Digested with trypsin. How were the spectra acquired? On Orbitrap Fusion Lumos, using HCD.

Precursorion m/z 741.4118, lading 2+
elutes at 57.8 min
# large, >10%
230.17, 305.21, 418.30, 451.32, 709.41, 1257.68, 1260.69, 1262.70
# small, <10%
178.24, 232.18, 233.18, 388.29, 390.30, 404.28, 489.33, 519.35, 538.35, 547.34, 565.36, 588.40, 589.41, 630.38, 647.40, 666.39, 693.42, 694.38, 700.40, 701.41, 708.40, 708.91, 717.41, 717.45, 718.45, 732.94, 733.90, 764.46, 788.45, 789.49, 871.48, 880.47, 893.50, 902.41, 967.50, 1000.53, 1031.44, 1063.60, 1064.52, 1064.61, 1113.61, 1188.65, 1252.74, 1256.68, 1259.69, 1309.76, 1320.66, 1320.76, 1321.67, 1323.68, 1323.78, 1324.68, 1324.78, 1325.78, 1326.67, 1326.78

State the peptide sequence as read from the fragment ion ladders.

The 2+ precursor at m/z 741.4118 corresponds to a neutral mass of 1480.809 Da.

y ladder, starting at 19.018 for water plus a proton, read from the C-terminus:
y1 451.32: +432.30 = K(+304.21)
y2 538.35: +87.03 = S
y3 701.41: +163.06 = Y
y4 788.45: +87.04 = S
y6 1064.52: +276.07 = a gap consistent with E + M(+15.99)
What is left from the last y ion to MH+: 417.30 = L/I with the terminal +304.21

From a start of one proton (1.007), the b ions read from the N-terminal end:
b1 418.30: +417.29 = L/I with the terminal +304.21
b2 547.34: +129.04 = E
b3 694.38: +147.04 = M(+15.99)

[TMTpro]-LEM[Oxidation]SYSK[TMTpro] is the matched peptide, and its calculated mass is 1480.809 Da. The ladders do not distinguish L from I.

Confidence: firm
Fragment assignments:
305.21  tag ion
390.30  a1
418.30  b1
451.32  y1
519.35  a2
538.35  y2
547.34  b2
630.38  b3-CH4SO
694.38  b3
701.41  y3
709.41  precursor-CH4SO²⁺
717.41  b4-CH4SO
788.45  y4
871.48  y5-CH4SO
880.47  b5-CH4SO
967.50  b6-CH4SO
1000.53  y6-CH4SO
1064.52  y6